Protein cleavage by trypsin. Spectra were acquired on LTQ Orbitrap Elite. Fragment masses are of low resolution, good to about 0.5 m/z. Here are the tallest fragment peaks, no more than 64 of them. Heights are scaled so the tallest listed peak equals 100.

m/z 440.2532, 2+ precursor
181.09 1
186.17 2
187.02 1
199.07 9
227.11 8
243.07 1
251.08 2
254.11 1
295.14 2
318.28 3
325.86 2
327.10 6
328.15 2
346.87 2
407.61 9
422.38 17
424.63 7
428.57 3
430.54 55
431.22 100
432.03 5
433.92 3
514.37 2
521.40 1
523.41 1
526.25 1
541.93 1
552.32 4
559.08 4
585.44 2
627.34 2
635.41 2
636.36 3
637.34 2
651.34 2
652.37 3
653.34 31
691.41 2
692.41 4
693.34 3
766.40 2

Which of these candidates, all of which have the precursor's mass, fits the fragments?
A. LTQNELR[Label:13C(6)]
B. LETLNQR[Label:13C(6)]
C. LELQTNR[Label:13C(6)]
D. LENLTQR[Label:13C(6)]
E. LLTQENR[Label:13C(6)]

It's E: LLTQENR[Label:13C(6)].

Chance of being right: 99%
Annotated peaks: a2 = 199.07, b2 = 227.11, y5^2 = 327.10, p-H2O^2 = 431.22, y4 = 552.32, y5-H2O = 635.41, y5-NH3 = 636.36, y5 = 653.34